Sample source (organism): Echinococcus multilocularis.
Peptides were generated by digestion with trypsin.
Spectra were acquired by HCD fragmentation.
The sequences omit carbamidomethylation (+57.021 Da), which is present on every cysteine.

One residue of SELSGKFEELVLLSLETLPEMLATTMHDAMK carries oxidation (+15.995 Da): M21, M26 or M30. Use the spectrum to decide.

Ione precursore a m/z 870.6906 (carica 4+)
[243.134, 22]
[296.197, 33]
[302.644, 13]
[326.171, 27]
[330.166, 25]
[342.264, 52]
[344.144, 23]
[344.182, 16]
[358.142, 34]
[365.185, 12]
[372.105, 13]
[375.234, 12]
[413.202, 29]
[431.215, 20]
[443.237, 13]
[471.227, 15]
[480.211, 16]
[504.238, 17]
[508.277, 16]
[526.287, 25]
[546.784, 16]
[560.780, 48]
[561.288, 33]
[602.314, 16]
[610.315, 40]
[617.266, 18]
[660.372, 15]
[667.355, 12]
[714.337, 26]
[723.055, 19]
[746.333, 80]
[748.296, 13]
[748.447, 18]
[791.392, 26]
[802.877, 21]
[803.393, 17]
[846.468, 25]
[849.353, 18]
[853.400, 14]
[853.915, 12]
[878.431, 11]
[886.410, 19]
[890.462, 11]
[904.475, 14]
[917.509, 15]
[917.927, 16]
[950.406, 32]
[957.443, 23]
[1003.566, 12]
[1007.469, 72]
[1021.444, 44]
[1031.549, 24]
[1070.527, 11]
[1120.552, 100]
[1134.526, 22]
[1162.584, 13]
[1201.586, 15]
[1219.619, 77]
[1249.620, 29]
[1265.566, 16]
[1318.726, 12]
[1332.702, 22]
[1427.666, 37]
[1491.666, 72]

When tested against y3 at 365.185, y4 at 480.211 and y5 at 617.266, the placement at M30 holds and the placement at M26 does not. Looking at y8 at 950.406, y9 at 1021.444 and y10 at 1134.526, the match is with M30, not with M21. The modification is on M30: SELSGKFEELVLLSLETLPEMLATTMHDAM[+15.9949]K.

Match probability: 0.99
Fragment ions:
- int. EL, 243.134
- int. LET-H2O, 326.171
- b3, 330.166
- int. LET, 344.182
- int. PEM, 358.142
- y3, 365.185
- int. SLET, 431.215
- int. LPEM, 471.227
- y4, 480.211
- b9++, 504.238
- b10++, 560.780
- b6, 602.314
- b11++, 610.315
- y5, 617.266
- y13-CH4SO++, 714.337
- y13++, 746.333
- y14++, 802.877
- y7, 849.353
- y15++, 853.400
- b8, 878.431
- y8-CH4SO, 886.410
- y16++, 917.927
- y8, 950.406
- y9-CH4SO, 957.443
- b9, 1007.469
- y9, 1021.444
- y10-CH4SO, 1070.527
- b10, 1120.552
- y10, 1134.526
- b11, 1219.619
- y11, 1265.566
- b12, 1332.702
- y13-CH4SO, 1427.666
- y13, 1491.666
Another precursor seems to contribute: DDLFSMNASVVADLSR, 2+, precursor 870.42. Ions: b3 344.144, y3 375.234, y6 660.372, y8 846.468, y9 917.509, y10 1031.549, y11 1162.584, y12 1249.620